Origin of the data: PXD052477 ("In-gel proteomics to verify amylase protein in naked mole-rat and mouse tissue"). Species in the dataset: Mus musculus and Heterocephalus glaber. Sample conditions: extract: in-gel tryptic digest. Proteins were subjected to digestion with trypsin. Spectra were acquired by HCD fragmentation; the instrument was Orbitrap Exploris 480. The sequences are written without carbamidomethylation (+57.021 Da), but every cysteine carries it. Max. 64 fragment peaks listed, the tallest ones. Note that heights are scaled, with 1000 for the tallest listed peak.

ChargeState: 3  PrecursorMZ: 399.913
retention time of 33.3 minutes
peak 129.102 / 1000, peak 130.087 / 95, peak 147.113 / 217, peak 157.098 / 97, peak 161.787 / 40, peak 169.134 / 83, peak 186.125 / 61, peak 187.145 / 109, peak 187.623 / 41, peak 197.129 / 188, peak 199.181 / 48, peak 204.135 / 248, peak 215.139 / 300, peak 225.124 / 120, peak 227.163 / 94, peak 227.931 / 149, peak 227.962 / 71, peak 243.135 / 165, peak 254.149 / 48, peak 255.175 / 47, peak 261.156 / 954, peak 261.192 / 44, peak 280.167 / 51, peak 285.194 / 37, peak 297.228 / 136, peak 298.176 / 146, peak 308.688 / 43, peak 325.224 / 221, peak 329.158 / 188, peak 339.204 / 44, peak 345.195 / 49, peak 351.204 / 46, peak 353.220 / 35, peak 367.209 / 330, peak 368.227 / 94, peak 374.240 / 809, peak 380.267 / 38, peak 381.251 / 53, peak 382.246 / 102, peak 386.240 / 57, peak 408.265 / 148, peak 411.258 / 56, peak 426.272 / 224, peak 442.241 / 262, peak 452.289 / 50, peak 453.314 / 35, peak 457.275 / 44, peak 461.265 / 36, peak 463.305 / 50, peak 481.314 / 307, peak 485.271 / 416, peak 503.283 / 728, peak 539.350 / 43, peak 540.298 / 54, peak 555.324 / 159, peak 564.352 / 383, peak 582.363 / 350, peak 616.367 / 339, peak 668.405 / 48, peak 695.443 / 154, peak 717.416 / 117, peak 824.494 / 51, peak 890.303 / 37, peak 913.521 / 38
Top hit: GVKPVTLELGGK (prob. 99%)
PTMs: none; Molecular formula: C54H96N14O16; Monoisotopic mass: 1196.7129 Da; Explained intensity: 76%; Bonds covered: 10 of 11; Protein's organism: Heterocephalus glaber; Observed mass: 1196.717 Da; Residues whose order the peaks leave open: G1-V2
Peak assignments:
m/z 129.102: a2
m/z 261.156: y3
m/z 374.240: y4
m/z 503.283: y5
m/z 485.271: y5-H2O
m/z 564.352: b6-H2O
m/z 582.363: b6
m/z 616.367: y6
m/z 481.314: b5
m/z 215.139: int TL
m/z 204.135: y2
m/z 426.272: int KPVT
m/z 325.224: int VKP
m/z 147.113: y1
m/z 197.129: int PV
m/z 243.135: int LE
m/z 695.443: b7
m/z 298.176: int PVT
m/z 225.124: int LE-H2O
m/z 717.416: y7
m/z 187.145: int TL-CO
m/z 382.246: b4
m/z 157.098: b2
m/z 130.087: y1-NH3
m/z 169.134: int PV-CO
m/z 186.125: y2-H2O
m/z 824.494: b8
m/z 280.167: int PVT-H2O
m/z 463.305: b5-H2O
m/z 457.275: y9^2+
m/z 308.688: y6^2+
m/z 187.623: y4^2+
m/z 285.194: b3